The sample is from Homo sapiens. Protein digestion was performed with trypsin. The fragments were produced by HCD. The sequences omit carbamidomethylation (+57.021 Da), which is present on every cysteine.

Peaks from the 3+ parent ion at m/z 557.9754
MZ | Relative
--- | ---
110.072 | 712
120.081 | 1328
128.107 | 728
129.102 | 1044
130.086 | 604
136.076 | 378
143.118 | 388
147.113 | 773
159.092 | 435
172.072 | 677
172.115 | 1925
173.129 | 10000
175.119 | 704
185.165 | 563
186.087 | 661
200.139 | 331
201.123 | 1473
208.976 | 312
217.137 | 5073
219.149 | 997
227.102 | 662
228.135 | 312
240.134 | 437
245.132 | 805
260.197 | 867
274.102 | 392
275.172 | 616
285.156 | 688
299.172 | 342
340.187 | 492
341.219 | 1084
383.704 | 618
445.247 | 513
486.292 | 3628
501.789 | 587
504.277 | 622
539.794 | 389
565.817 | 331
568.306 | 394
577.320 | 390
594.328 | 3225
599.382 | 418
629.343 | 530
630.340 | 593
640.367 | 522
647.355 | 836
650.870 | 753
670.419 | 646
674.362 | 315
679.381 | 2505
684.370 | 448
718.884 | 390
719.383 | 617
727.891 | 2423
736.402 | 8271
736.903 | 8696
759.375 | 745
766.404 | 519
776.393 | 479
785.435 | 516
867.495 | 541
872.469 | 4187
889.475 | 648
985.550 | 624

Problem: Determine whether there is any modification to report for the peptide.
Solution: No, none to report.

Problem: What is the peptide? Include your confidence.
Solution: SINGLGQILETQRSR
Assignment confidence: 99%
Could also be: none close

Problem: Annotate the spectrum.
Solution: 175.119 y1 | 647.355 y5 | 445.247 y7++ | 501.789 y8++ | 565.817 y9++ | 594.328 y10++ | 650.870 y11++ | 679.381 y12++ | 736.402 y13++ | 201.123 b2 | 629.343 y5-H2O | 759.375 y6-NH3 | 985.550 y8-NH3 | 727.891 y13-NH3++ | 766.404 b8-NH3 | 173.129 a2 | 172.072 int. NG | 186.087 int. GQ | 200.139 int. IN-CO | 228.135 int. IN | 285.156 int. ING | 299.172 int. LGQ | 736.903 y13++ M+1

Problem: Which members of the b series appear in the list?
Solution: b2.

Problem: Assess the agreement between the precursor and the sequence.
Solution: Against the calculated m/z of 557.9761, the error is -1.2 ppm.